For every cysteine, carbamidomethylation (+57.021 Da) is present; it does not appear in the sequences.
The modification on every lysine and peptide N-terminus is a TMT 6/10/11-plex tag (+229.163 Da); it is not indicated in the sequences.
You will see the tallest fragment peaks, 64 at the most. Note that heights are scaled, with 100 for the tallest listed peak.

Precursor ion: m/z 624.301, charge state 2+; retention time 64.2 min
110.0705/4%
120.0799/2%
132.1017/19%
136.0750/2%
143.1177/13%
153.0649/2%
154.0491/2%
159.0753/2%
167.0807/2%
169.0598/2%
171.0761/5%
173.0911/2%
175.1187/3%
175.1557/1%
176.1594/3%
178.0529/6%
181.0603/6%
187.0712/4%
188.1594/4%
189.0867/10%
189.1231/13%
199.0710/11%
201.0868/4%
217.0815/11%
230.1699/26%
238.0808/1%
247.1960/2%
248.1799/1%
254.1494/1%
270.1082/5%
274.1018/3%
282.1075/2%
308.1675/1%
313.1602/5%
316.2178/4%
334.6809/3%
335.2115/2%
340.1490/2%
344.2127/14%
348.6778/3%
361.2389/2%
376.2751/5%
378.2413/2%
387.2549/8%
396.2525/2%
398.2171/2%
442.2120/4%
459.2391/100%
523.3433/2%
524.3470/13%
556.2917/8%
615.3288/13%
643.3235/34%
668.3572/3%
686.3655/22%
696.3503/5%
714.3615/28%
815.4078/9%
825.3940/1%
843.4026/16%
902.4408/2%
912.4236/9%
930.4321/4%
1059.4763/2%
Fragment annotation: 132.1017: y1 +L, 189.1231: y2 +G, 344.2127: b1 +N, 459.2391: b2 +D, 556.2917: b3 +P, 643.3235: b4 +S, 714.3615: b5 +A, 843.4026: b6 +E, 930.4321: b7 +S, 1059.4763: b8 +E, 442.2120: b2-NH3, 696.3503: b5-H2O, 825.3940: b6-H2O, 912.4236: b7-H2O, 316.2178: a1, 615.3288: a4, 686.3655: a5, 815.4078: a6, 902.4408: a7, 159.0753: int SA, 169.0598: int EG-H2O, 173.0911: int AE-CO, 187.0712: int EG, 189.0867: int ES-CO, 199.0710: int ES-H2O, 201.0868: int AE, 217.0815: int ES, 274.1018: int SEG, 230.1699: whole tag
Proposed peptide: NDPSAESEGL
Posterior probability: 99%
Mods: only the fixed ones; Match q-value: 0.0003; Residues the ladder does not order: none

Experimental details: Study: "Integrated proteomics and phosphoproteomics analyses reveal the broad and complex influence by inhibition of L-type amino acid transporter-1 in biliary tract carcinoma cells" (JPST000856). Taxon: Homo sapiens. Proteins were proteolysed with trypsin. The mass spectrometer was Q Exactive.